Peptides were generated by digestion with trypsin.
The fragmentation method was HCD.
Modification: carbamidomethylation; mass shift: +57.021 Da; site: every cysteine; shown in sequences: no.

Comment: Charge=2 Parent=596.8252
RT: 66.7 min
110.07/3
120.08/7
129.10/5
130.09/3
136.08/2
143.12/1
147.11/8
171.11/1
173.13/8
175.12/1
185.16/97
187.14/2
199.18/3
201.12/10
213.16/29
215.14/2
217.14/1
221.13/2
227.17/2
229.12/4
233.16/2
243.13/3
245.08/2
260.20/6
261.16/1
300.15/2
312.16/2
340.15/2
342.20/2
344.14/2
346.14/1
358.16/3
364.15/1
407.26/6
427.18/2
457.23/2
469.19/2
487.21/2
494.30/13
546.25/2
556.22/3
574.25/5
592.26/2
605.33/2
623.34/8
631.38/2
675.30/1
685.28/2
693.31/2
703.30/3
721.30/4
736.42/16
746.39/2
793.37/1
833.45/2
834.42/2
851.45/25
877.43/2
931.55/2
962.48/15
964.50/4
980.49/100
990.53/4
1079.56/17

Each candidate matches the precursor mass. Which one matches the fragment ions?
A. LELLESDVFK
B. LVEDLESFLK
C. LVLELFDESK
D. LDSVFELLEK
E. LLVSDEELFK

B (LVEDLESFLK). A count of matched b and y ions gives 3 for A, 12 for B, 4 for C, 4 for D and 4 for E.

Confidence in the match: 99%
What each peak is:
- 120.08: imm. F
- 129.10: y(1)-H2O
- 130.09: y(1)-NH3
- 147.11: y(1)
- 185.16: a(2)
- 201.12: int. VE-CO
- 213.16: b(2)
- 215.14: int. LE-CO
- 229.12: int. VE
- 233.16: int. FL-CO
- 243.13: int. LE
- 245.08: int. ED
- 260.20: y(2)
- 261.16: int. FL
- 340.15: int. EDL-H2O
- 342.20: b(3)
- 344.14: int. VED
- 346.14: int. ESF-H2O
- 358.16: int. EDL
- 364.15: int. ESF
- 407.26: y(3)
- 457.23: b(4)
- 487.21: int. EDLE
- 494.30: y(4)
- 605.33: y(5)-H2O
- 623.34: y(5)
- 736.42: y(6)
- 833.45: y(7)-H2O
- 834.42: y(7)-NH3
- 851.45: y(7)
- 962.48: y(8)-H2O
- 980.49: y(8)
- 1079.56: y(9)